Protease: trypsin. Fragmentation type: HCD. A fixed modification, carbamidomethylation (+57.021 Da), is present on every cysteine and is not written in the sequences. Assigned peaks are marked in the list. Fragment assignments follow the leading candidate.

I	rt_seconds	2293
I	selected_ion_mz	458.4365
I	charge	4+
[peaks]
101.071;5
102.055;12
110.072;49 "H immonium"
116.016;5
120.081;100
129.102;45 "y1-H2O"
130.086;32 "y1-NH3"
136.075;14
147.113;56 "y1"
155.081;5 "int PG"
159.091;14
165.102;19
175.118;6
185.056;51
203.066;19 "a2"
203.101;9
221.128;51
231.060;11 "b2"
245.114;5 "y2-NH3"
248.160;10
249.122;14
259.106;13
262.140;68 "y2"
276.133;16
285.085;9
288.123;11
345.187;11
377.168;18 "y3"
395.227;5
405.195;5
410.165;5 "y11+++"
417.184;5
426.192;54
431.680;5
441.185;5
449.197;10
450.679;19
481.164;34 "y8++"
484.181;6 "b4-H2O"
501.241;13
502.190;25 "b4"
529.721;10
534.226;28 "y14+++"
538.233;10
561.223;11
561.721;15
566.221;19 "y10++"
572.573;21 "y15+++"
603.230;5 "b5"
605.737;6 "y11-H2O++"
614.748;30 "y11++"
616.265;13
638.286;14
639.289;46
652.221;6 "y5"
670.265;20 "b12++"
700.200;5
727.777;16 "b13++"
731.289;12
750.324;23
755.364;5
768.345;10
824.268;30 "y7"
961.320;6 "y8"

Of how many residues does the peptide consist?
The peptide is 16 residues long.

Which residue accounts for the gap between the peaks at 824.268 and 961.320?
The observed gap, 137.052, agrees with the residue mass of histidine (H), 137.059.

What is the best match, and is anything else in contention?
#1 DDDRTPGLHGDCDDDK: 0.99

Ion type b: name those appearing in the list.
b2, b4, b5, b12 and b13.

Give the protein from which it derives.
Zinc finger protein-like 1 (ZFPL1, O95159), residues 219 to 234.

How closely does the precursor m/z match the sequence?
Error +2.5 ppm vs. calculated m/z 458.4353.

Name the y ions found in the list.
y1, y2, y3, y5, y7, y8, y10, y11, y14 and y15.